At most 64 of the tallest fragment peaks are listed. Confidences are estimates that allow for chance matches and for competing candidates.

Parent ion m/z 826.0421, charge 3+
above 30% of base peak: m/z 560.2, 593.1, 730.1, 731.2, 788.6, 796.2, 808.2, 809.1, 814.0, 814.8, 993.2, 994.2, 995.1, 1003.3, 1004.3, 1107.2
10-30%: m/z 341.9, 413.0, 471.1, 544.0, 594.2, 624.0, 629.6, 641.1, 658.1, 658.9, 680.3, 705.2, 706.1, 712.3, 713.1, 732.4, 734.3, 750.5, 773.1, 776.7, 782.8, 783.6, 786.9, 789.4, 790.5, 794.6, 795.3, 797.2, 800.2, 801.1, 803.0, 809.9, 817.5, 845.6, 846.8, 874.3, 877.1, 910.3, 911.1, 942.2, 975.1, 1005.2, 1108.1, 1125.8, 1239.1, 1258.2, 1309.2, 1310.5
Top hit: (ac)-ANNEGEETKNEVNQFHSSFPR (confident, 99%)
Theoretical neutral mass: 2475.1051 Da
Precursor error: -0.3 ppm
Share of listed intensity explained: 33%
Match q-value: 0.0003
Precursor neutral mass: 2475.104 Da
Fragment ions: 341.9: b3 | 471.1: b4 | 560.2: y9^2 | 593.1: y5 | 594.2: y5 isotope | 629.6: b11^2 | 713.1: y6-NH3 | 730.1: y6 | 731.2: y12^2 | 788.6: y20^3 | 795.3: y13^2 | 800.2: b14^2 | 845.6: y14^2 | 877.1: y7 | 910.3: y15^2 | 942.2: b16^2 | 975.1: y16^2 | 1003.3: y17^2 | 1258.2: b11

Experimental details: Proteins were proteolysed with trypsin. How were the ions fragmented? By CID. Expect fragment mass errors of up to 0.5 m/z.